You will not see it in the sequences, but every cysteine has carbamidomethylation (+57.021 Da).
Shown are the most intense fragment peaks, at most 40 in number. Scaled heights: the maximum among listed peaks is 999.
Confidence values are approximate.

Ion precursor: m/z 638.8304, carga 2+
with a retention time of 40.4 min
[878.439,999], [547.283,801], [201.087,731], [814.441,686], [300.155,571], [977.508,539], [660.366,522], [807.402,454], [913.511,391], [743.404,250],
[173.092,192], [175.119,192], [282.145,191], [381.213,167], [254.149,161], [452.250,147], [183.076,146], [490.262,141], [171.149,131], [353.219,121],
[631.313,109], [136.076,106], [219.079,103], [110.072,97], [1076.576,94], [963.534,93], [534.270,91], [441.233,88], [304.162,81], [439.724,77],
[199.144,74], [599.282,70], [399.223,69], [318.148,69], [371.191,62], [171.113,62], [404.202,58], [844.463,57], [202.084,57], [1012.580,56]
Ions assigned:
y1 175.119
y2 304.162
y4 490.262
y5 547.283
y6 660.366
y7 807.402
y7++ 404.202
y8 878.439
y8++ 439.724
y9 977.508
y10 1076.576
b2 201.087
b3 300.155
b4 399.223
y7-CH4SO 743.404
y8-CH4SO 814.441
y9-CH4SO 913.511
y10-CH4SO 1012.580
b2-H2O 183.076
b3-H2O 282.145
b4-H2O 381.213
b5-H2O 452.250
b6-H2O 599.282
a2 173.092
AV internal 171.113
VV-CO internal 171.149
VV internal 199.144
AM(+15.99) internal 219.079
VAM(+15.99) internal 318.148
Matches:
* EAVVAM(+15.99)IGSVER (prob. 99%)
Modified residues: oxidation on M6
Intensity explained: 89%
Protein: Pleckstrin homology domain-containing family G member 5 (PLEKHG5, O94827)
Organism: Homo sapiens
Residues the ladder does not order: E1-A2, S9-V10

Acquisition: The sample was prepared from Homo sapiens. Digestion was done with trypsin. Spectra were acquired by HCD fragmentation.